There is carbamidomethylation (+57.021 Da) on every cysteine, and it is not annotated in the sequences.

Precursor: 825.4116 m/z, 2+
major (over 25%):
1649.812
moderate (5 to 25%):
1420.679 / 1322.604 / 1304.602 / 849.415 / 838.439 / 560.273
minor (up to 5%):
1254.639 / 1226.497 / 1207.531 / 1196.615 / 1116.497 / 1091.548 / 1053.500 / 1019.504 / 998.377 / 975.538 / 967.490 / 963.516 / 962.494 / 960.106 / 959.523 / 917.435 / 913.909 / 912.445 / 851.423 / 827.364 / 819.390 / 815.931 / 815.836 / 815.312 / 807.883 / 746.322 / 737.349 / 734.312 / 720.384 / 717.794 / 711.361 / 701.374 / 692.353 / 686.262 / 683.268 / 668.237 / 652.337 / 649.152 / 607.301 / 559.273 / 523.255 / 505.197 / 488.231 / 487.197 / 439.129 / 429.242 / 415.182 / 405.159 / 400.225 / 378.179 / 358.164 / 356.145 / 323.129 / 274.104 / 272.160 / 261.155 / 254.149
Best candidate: TKEEAELEANNVFR
Chance of being right: 90%
Chemical formula: C70H112N20O26 | Share of listed intensity explained: 45% | Bonds covered: 6 of 13 | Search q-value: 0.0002 | Protein match: UMP-CMP kinase 2, mitochondrial (Cmpk2, Q3U5Q7) | Location: 394-407 | Organism: Mus musculus | Observed mass: 1648.809 Da
Explained peaks:
| m/z | ion |
|---|---|
| 488.231 | b4 |
| 559.273 | b5 |
| 720.384 | y6 |
| 849.415 | y7 |
| 912.445 | b8-H2O |
| 962.494 | y8 |
| 1091.548 | y9 |
| 1420.679 | y12 |
| 1649.812 | p |

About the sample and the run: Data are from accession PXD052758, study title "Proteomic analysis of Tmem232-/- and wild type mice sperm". The sample was obtained from Mus musculus. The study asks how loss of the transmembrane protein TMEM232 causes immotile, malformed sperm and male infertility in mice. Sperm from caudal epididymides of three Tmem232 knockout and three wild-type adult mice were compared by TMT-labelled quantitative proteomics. Sample conditions: material: sperm from caudal epididymis; time: 8 weeks old; multiplexed genotypes: Tmem232 knockout and wild type. Cleaved with trypsin. Recorded on timsTOF Pro. Where isotope peaks gave a fragment's charge, it was converted to its singly charged m/z.